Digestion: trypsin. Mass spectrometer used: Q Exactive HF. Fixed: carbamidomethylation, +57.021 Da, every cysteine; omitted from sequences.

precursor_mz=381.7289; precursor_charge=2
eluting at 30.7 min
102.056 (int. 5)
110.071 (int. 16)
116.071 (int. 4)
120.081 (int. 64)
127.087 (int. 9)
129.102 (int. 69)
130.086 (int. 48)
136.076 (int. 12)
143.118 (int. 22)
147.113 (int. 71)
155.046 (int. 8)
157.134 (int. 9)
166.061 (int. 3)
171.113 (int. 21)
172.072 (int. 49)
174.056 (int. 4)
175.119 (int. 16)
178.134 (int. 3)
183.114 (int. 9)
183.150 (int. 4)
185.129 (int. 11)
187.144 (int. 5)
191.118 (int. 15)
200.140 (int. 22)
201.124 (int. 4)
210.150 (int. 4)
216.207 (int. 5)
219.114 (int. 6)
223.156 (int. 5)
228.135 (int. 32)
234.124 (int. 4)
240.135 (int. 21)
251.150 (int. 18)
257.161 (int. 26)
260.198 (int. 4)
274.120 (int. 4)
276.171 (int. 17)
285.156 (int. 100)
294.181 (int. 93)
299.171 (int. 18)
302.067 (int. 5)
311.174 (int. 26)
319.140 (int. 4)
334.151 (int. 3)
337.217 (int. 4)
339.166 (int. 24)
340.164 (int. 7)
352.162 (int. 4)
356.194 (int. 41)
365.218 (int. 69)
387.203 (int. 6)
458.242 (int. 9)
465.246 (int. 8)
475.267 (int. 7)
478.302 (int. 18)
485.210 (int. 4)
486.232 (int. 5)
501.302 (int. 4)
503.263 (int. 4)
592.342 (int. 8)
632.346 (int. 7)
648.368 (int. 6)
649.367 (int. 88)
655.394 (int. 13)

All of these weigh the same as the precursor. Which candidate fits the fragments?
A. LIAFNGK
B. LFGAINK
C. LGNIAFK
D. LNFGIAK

C = LGNIAFK. Ion matches (b and y): 3 for A, 2 for B, 8 for C and 3 for D.

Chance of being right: 0.99
Ions assigned: y1 +K 147.113 | y2 +F 294.181 | y3 +A 365.218 | y4 +I 478.302 | y5 +N 592.342 | y6 +G 649.367 | b2 +LG 171.113 | b3 +N 285.156 | y1-18 129.102 | y1-17 130.086 | y2-18 276.171 | y6-17 632.346 | a2 143.118 | a3 257.161 | int(IA-28) 157.134 | int(GN) 172.072 | int(IA) 185.129 | int(AF-28) 191.118 | int(NI-28) 200.140 | int(AF) 219.114 | int(NI) 228.135 | int(NIA) 299.171 | int(GNIA) 356.194 | imm(F) 120.081